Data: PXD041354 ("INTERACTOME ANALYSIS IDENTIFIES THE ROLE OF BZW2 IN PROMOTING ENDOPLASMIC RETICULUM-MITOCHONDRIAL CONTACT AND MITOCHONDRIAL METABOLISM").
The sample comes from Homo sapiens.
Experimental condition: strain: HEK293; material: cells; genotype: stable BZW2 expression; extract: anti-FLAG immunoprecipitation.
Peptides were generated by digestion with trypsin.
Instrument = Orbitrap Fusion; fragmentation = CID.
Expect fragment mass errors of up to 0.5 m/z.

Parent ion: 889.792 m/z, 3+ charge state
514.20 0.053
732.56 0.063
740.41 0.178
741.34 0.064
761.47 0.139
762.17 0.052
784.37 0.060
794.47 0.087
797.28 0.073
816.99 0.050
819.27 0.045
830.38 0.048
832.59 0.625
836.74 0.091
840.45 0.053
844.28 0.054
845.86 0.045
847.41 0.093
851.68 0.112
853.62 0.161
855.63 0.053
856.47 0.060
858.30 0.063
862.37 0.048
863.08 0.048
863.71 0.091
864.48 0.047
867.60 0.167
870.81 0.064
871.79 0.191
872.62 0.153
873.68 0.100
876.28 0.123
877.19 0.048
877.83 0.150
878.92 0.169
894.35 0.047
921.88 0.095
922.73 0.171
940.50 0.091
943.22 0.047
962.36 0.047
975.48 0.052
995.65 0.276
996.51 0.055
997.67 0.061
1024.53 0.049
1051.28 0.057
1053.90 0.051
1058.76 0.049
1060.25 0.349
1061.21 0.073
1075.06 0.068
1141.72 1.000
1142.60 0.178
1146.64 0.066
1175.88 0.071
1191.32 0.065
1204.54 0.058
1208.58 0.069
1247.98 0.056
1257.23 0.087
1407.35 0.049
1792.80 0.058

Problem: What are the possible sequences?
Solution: GDNVYEFHLEFLDLVK[+8.0142]PEPVYK[+8.0142]
Match confidence: 99%

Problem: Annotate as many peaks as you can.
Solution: {"514.20": "y4", "732.56": "y12^2", "740.41": "y6", "741.34": "y6+i", "761.47": "y18^3", "794.47": "y19^3", "832.59": "y20^3", "853.62": "y14^2", "876.28": "y7", "877.19": "y7+i", "921.88": "y15^2", "962.36": "b8", "975.48": "y8", "995.65": "y16^2", "1060.25": "y17^2", "1141.72": "y18^2", "1175.88": "b20^2", "1191.32": "y19^2", "1204.54": "b10", "1257.23": "b21^2"}

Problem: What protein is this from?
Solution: Very-long-chain (3R)-3-hydroxyacyl-CoA dehydratase 3 (HACD3, Q9P035), residues 51 to 72.

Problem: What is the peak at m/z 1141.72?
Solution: m/z 1141.72: y18^2, the last 18 residues (YEFHLEFLDLVKPEPVYK), charge 2+.

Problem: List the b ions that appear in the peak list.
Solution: b8, b10, b20 and b21.

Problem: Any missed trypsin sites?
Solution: It has none.